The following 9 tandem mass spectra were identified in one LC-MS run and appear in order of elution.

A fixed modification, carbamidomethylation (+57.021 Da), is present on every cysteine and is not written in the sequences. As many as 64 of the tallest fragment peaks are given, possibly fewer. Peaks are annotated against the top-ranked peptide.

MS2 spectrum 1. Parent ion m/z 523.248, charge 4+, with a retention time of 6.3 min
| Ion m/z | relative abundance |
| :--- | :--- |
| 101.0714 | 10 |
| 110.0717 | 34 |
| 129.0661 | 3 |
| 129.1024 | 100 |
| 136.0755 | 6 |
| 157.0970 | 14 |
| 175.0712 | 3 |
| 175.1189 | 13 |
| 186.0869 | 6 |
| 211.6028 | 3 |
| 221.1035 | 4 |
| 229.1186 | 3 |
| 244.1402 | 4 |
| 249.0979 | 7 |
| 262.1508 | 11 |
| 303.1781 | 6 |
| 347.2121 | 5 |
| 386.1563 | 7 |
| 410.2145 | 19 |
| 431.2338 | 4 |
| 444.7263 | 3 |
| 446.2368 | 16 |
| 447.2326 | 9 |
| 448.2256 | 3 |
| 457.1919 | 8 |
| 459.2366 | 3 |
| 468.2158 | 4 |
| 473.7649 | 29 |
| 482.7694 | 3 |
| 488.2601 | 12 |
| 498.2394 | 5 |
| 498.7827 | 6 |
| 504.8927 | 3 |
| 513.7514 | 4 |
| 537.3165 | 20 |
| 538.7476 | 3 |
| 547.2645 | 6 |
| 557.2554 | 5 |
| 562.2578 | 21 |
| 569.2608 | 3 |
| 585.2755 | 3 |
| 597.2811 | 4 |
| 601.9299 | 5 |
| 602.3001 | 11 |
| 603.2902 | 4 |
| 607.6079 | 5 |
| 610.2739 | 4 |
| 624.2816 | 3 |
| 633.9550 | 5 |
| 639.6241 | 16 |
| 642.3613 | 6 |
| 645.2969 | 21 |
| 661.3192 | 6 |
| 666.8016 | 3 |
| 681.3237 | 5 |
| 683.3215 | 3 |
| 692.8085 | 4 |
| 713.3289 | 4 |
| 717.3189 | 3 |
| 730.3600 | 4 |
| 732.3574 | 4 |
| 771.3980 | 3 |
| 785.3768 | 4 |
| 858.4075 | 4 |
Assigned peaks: Imm-Q = 101.0714, Imm-H = 110.0717, a2 = 129.1024, b2 = 157.0970, y1 = 175.1189, int. GQ = 186.0869, int. LD = 229.1186, y2 = 303.1781, y3 = 431.2338, b8-H2O++ = 459.2366, y4 = 488.2601, y13+++ = 569.2608, y5-NH3 = 585.2755, y5 = 602.3001, y14+++ = 607.6079, y15+++ = 645.2969, y6-NH3 = 713.3289, y6 = 730.3600, y7 = 858.4075
Proposed sequence: GVLDEHRQHCQQNGQQR [99%]
Theoretical neutral mass: 2088.9620 Da
Intensity explained: 46%
Protein's organism: Mus musculus
Precursor neutral mass: 2088.963 Da

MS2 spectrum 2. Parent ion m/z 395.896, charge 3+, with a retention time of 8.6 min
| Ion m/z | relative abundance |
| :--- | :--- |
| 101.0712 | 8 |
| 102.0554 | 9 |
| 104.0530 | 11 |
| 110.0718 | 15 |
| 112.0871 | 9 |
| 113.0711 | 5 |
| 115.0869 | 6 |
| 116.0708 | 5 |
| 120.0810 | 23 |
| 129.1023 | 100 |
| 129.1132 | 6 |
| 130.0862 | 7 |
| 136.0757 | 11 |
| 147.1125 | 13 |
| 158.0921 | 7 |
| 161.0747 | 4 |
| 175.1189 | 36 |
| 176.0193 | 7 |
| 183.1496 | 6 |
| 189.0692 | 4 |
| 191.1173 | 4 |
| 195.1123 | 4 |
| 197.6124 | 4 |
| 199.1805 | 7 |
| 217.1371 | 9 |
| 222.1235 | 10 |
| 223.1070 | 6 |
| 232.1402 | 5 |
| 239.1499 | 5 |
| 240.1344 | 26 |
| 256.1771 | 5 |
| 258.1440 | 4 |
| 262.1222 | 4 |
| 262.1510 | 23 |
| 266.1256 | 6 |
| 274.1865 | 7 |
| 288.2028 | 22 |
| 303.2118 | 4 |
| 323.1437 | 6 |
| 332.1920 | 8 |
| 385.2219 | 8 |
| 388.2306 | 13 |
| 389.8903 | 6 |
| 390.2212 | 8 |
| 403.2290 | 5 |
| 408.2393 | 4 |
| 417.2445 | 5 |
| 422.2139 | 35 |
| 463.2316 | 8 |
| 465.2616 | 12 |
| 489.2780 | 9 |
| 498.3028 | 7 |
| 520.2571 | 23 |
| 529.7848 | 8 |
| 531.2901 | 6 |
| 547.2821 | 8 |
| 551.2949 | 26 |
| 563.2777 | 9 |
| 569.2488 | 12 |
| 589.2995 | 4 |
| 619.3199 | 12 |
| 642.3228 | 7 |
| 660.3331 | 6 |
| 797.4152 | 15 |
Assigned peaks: a1 = 101.0712, Imm-E = 102.0554, Imm-R-NH3 = 112.0871, b2-H2O++ = 120.0810, Imm-R = 129.1132, y1-NH3 = 158.0921, y1 = 175.1189, b2-H2O = 239.1499, b2-NH3 = 240.1344, y2 = 288.2028, b6++ = 385.2219, precursor-H2O+++ = 389.8903, precursor-NH3+++ = 390.2212, y6++ = 408.2393, y3 = 417.2445, y7++ = 465.2616
Proposed sequence: QKNERLELR [99%]
Theoretical neutral mass: 1184.6626 Da
Intensity explained: 27%
Protein's organism: Mus musculus
Precursor neutral mass: 1184.666 Da

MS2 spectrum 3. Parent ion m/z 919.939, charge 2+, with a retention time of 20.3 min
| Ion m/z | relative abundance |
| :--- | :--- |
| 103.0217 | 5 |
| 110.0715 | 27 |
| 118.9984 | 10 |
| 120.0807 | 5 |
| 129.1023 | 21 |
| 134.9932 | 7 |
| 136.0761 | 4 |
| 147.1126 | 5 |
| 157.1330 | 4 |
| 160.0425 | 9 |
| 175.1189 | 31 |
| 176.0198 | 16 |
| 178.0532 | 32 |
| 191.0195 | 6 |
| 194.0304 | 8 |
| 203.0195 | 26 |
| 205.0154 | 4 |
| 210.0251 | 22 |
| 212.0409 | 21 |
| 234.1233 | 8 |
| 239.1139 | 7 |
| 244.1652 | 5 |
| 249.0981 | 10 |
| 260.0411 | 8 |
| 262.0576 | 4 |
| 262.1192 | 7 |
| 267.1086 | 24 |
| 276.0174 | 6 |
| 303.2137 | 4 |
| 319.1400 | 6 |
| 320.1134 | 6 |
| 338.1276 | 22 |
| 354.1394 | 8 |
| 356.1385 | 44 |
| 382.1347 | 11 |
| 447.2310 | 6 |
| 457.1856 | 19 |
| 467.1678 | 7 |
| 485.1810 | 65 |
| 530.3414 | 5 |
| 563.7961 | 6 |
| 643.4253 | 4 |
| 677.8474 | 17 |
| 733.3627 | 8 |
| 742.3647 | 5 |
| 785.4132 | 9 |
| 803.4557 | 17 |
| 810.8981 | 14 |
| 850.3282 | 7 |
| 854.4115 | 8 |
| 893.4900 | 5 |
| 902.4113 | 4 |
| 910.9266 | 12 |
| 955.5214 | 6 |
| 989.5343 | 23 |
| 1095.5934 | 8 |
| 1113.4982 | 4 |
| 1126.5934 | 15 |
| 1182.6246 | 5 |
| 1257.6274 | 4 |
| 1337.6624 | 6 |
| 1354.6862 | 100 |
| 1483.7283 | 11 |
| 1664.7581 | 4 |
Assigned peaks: Imm-H = 110.0715, y1 = 175.1189, int. HE-CO = 239.1139, int. HE-H2O = 249.0981, int. HE = 267.1086, y2 = 303.2137, b3-H2O = 338.1276, int. SHE = 354.1394, b3 = 356.1385, a4 = 457.1856, b4-H2O = 467.1678, b4 = 485.1810, y4 = 530.3414, y8++ = 563.7961, y5 = 643.4253, y10++ = 677.8474, y11-H2O++ = 733.3627, y11++ = 742.3647, y6 = 803.4557, y12++ = 810.8981, b7 = 850.3282, y13++ = 854.4115, precursor-H2O++ = 910.9266, y7 = 989.5343, y8 = 1126.5934, y9 = 1257.6274, y10-NH3 = 1337.6624, y10 = 1354.6862, y11 = 1483.7283, b13 = 1664.7581
Proposed sequence: MSHEPMHWCLNLKR [99%]
Theoretical neutral mass: 1837.8538 Da
Intensity explained: 63%
Protein's organism: Mus musculus
Precursor neutral mass: 1837.863 Da

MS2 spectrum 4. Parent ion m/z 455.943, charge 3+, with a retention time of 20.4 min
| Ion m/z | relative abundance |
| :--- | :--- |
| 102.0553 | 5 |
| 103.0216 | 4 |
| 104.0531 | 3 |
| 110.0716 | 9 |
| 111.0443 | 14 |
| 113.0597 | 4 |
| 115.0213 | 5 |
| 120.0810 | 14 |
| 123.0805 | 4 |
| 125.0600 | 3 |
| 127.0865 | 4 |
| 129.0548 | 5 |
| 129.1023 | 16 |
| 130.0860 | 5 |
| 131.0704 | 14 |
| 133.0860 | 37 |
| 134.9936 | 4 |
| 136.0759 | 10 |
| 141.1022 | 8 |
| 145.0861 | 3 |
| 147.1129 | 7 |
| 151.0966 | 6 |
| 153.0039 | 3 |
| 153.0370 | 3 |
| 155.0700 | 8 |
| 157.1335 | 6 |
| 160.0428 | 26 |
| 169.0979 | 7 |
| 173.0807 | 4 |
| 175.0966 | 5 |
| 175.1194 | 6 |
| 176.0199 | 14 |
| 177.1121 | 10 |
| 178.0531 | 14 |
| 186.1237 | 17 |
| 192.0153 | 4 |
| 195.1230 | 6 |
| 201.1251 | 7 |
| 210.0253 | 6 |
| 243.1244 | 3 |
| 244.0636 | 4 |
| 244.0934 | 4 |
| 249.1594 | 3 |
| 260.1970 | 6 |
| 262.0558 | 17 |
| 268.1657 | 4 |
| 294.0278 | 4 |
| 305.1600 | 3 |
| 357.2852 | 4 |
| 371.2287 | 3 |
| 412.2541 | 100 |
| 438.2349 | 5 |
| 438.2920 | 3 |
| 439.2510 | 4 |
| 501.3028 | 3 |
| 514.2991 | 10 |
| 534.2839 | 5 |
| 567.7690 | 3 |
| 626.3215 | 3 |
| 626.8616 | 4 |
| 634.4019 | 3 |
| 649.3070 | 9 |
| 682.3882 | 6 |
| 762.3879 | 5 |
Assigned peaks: y1-H2O = 129.1023, y1-NH3 = 130.0860, y1 = 147.1129, b3 = 268.1657, y5 = 501.3028, y13++ = 626.8616
Proposed sequence: LPGILGKDAPGVTK [90%]
Theoretical neutral mass: 1364.8028 Da
Intensity explained: 7%
Protein's organism: Mus musculus
Precursor neutral mass: 1364.807 Da

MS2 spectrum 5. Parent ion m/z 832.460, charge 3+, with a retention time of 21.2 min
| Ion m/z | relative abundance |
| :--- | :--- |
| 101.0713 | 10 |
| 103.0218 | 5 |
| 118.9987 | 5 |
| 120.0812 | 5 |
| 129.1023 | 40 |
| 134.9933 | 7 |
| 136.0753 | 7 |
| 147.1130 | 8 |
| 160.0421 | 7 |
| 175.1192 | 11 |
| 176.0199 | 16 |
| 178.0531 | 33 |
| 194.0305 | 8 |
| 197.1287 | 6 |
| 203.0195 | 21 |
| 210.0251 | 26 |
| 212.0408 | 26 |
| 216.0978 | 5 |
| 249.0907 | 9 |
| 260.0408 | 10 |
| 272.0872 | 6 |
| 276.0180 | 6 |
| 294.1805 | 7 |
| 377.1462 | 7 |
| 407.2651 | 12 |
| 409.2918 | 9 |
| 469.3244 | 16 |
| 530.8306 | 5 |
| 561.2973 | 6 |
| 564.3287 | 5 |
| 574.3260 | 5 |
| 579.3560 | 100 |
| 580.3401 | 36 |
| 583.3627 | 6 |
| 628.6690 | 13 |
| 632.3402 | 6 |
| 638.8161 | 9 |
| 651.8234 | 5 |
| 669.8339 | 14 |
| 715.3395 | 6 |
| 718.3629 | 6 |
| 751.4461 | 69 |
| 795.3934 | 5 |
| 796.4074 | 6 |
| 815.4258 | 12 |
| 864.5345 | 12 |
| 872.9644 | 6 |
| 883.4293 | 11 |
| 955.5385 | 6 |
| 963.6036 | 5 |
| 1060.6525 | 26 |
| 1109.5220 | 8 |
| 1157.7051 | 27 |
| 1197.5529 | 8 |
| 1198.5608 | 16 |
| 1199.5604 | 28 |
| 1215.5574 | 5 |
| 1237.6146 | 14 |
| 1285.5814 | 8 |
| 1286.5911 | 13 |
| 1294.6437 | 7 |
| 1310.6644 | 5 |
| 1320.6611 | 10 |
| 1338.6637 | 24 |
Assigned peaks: y1 = 175.1192, int. PV = 197.1287, b3-H2O = 272.0872, int. PPV = 294.1805, int. PPVL = 407.2651, y10++ = 530.8306, y11++ = 579.3560, y5 = 583.3627, b13++ = 669.8339, b7 = 715.3395, b14++ = 718.3629, y7 = 751.4461, y8 = 864.5345, b17++ = 872.9644, b9 = 883.4293, y9 = 963.6036, y10 = 1060.6525, b11 = 1109.5220, y11 = 1157.7051, b12 = 1237.6146, a13 = 1310.6644, b13-H2O = 1320.6611, b13 = 1338.6637
Proposed sequence: DSSPATRPAPEKTPPVLPAPLTPR [90%]
Theoretical neutral mass: 2494.3544 Da
Intensity explained: 45%
Protein's organism: Mus musculus
Precursor neutral mass: 2494.358 Da
Probably mixed in: M(+15.99)TQSPSSMYASLGER (2+, m/z 830.87): b2 = 249.0907, b3 = 377.1462, y5 = 561.2973, y6 = 632.3402, y11 = 1197.5529

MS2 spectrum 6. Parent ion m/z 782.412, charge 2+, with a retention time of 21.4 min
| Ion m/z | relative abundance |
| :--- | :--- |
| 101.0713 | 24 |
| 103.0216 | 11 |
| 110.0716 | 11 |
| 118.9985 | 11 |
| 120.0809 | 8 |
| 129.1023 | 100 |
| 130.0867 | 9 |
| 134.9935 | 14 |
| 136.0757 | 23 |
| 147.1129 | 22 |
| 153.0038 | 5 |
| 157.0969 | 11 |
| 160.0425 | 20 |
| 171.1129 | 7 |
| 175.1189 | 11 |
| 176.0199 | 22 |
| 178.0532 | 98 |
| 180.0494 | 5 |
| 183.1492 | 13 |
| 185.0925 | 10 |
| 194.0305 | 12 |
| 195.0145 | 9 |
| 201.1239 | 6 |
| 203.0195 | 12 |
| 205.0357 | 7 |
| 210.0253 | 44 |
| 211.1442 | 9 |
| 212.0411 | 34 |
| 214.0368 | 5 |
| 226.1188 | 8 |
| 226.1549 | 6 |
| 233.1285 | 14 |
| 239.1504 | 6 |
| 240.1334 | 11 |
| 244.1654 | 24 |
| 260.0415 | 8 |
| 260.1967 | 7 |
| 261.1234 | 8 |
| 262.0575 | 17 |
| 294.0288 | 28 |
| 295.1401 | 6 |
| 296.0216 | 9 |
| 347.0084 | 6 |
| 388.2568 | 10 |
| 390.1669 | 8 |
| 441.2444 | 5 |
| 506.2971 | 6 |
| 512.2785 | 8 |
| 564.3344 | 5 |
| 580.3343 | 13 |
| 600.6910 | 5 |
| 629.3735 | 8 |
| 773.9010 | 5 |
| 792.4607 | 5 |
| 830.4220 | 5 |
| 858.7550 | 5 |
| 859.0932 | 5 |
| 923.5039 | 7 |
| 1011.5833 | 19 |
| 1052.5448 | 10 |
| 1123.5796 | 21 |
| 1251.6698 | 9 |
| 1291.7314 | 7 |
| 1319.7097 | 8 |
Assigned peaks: Imm-Q = 101.0713, y1-H2O = 129.1023, y1-NH3 = 130.0867, Imm-Y = 136.0757, y1 = 147.1129, a2 = 157.0969, b2 = 185.0925, y2 = 260.1967, b3-H2O = 295.1401, y4 = 388.2568, b4 = 441.2444, b5 = 512.2785, precursor-NH3++ = 773.9010, y7 = 792.4607, y8 = 923.5039, y9 = 1052.5448, y10 = 1123.5796, y11 = 1251.6698
Proposed sequence: SPQKAEMYLQGALK [99%]
Theoretical neutral mass: 1562.8127 Da
Intensity explained: 32%
Protein's organism: Mus musculus
Precursor neutral mass: 1562.809 Da

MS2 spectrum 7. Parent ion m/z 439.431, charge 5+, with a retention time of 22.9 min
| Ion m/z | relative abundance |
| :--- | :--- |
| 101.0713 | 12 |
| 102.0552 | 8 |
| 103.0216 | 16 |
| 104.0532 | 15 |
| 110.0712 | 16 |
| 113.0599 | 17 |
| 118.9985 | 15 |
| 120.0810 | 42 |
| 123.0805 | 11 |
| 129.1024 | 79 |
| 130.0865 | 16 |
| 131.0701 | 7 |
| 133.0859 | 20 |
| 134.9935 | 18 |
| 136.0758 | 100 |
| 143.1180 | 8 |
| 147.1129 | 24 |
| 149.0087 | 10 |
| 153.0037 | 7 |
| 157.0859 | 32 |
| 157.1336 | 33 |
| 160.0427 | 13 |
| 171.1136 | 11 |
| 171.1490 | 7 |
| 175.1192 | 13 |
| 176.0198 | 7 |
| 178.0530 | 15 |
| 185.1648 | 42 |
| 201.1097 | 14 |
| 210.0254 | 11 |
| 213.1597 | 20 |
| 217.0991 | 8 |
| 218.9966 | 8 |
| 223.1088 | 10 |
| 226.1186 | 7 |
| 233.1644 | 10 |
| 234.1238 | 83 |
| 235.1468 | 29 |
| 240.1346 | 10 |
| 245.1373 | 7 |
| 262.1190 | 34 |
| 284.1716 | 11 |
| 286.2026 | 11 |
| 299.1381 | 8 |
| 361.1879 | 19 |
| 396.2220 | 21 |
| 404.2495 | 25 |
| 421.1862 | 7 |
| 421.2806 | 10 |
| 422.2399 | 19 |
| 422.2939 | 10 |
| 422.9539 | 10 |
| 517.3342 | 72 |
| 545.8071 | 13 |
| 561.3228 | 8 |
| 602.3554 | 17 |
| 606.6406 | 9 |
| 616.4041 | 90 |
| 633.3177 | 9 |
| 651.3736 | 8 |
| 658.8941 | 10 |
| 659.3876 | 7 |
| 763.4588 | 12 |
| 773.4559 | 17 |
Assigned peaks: Imm-E = 102.0552, Imm-H = 110.0712, y1-H2O = 129.1024, y1-NH3 = 130.0865, Imm-Y = 136.0758, y1 = 147.1129, a2 = 185.1648, b2 = 213.1597, y2 = 284.1716, y14+++ = 606.6406, y4 = 633.3177
Proposed sequence: IVYPTEKVNCLDKYWHK [90%]
Theoretical neutral mass: 2192.1088 Da
Intensity explained: 26%
Protein's organism: Mus musculus
Precursor neutral mass: 2192.119 Da

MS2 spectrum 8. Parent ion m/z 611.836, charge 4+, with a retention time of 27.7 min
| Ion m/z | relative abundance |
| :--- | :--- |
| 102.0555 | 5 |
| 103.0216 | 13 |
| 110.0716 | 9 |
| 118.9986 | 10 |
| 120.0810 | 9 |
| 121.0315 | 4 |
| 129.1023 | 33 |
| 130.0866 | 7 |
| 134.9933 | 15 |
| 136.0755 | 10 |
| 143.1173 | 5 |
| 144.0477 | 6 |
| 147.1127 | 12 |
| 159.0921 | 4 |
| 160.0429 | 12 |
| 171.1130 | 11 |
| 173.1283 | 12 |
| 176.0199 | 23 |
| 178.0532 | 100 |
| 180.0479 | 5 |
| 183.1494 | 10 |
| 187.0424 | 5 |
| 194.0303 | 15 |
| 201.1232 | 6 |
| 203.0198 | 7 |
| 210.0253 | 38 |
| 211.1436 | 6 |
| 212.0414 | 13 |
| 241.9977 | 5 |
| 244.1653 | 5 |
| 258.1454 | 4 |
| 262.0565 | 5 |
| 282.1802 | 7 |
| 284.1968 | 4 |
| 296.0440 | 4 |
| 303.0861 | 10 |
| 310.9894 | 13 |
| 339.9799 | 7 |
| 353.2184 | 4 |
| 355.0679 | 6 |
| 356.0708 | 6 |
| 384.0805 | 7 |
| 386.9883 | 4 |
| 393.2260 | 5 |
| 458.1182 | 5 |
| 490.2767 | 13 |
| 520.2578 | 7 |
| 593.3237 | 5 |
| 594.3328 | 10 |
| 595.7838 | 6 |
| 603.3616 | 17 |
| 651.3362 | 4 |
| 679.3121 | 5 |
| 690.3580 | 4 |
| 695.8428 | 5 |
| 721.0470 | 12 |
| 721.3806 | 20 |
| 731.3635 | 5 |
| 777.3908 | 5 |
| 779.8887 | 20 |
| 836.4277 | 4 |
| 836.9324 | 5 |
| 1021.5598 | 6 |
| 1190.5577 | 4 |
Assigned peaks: Imm-E = 102.0555, Imm-H = 110.0716, y1-H2O = 129.1023, y1-NH3 = 130.0866, a2 = 143.1173, y1 = 147.1127, b2 = 171.1130, y2-H2O = 258.1454, b3 = 284.1968, y17+++ = 520.2578, y13++ = 595.7838, y15++ = 695.8428, y23+++ = 721.0470, y23+++ isotope = 721.3806, y16++ = 731.3635, y17++ = 779.8887, y18++ = 836.4277, y18++ isotope = 836.9324, y13 = 1190.5577
Proposed sequence: LGLPLAAHLPASLGGEGAKDSVGGEK [90%]
Theoretical neutral mass: 2443.3071 Da
Intensity explained: 27%
Protein's organism: Mus musculus
Precursor neutral mass: 2443.315 Da

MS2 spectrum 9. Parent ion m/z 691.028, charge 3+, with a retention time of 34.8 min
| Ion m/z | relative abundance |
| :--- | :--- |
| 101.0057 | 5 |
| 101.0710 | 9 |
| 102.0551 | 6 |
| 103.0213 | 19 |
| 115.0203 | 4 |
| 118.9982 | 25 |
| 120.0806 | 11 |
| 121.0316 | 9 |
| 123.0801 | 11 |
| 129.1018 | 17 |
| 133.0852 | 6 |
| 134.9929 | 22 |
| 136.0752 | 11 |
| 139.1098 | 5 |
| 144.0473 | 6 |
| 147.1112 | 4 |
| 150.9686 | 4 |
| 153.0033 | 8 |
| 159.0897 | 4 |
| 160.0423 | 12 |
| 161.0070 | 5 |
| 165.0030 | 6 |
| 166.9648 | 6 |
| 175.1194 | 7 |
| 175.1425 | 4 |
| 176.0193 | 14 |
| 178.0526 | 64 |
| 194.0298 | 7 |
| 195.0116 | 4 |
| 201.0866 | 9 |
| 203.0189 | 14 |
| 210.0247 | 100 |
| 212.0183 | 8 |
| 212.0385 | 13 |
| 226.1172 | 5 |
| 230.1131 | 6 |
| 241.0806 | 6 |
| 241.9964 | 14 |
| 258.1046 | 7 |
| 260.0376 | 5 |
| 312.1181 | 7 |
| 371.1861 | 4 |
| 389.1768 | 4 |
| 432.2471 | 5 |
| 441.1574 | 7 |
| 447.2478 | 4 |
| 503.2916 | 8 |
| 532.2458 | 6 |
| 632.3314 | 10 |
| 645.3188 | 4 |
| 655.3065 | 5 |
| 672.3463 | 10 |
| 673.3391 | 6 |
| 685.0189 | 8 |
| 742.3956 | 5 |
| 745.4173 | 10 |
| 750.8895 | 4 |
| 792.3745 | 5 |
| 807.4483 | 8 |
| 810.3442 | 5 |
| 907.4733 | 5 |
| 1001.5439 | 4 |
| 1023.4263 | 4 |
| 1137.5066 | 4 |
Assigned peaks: a1 = 101.0710, Imm-E = 102.0551, y1 = 175.1194, a2 = 230.1131, b2-NH3 = 241.0806, b2 = 258.1046, b3-NH3 = 312.1181, y4 = 432.2471, b4-NH3 = 441.1574, y5 = 503.2916, y6 = 632.3314, b11-NH3++ = 655.3065, precursor-H2O+++ = 685.0189, y13-NH3++ = 742.3956, y7 = 745.4173, y13++ = 750.8895, y14++ = 807.4483, b7-H2O = 810.3442, y16++ = 907.4733
Proposed sequence: QEAELQELEQKLEAGLSR [90%]
Theoretical neutral mass: 2070.0593 Da
Intensity explained: 20%
Protein's organism: Mus musculus
Precursor neutral mass: 2070.062 Da

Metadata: The sample material stems from Mus musculus. Sample details: strain: C57BL/6; material: testis lysate; treatment: anti-TSSK2 immunoprecipitation; extract: co-immunoprecipitation on Protein G beads. enzyme=trypsin. How were the spectra acquired? On Q Exactive HF, using HCD.